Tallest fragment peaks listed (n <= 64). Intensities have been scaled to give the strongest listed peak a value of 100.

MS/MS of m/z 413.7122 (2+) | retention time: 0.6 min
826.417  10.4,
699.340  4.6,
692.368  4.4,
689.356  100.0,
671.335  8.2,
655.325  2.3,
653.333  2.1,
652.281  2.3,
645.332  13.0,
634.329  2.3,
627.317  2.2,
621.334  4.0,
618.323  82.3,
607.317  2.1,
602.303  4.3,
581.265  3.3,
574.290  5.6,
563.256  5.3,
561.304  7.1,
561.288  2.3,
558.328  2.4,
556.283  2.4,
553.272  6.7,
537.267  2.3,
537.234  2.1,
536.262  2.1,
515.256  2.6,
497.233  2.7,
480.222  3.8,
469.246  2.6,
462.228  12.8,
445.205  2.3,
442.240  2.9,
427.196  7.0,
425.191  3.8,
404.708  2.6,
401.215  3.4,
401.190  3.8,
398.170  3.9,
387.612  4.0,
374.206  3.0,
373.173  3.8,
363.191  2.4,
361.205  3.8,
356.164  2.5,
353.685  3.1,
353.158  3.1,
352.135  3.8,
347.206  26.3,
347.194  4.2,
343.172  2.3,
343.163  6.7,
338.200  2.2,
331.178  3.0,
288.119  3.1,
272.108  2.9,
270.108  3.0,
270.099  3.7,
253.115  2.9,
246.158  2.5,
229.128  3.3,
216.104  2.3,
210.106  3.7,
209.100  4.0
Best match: HAGVDTAR
Estimated confidence: near certain
Modified residues: none
Molecular formula: C33H55N13O12
Share of listed intensity explained: 67%
Bond coverage: 6 of 7
Protein match: Intermediate filament-like cell shape determinant creS (creS, A0A0H3CD98)
Residues: 350-357
Order not shown by the fragments: A7-R8
Marked peaks:
| m/z | ion |
|---|---|
| 246.16 | y2 |
| 347.21 | y3 |
| 462.23 | y4 |
| 561.30 | y5 |
| 618.32 | y6 |
| 689.36 | y7 |
| 209.10 | b2 |
| 480.22 | b5 |
| 581.27 | b6 |
| 229.13 | y2-NH3 |
| 445.21 | y4-NH3 |
| 671.34 | y7-H2O |
| 563.26 | b6-H2O |
| 553.27 | a6 |
| 404.71 | parent-H2O 2+ |
| 826.42 | parent |
| 270.11 | DTA-H2O internal |
| 288.12 | DTA internal |
| 343.16 | AGVD internal |
| 373.17 | GVDT internal |

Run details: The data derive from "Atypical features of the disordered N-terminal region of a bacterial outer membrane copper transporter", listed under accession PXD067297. The sample is from Caulobacter vibrioides NA1000. Digested with trypsin. Data acquired on timsTOF Pro.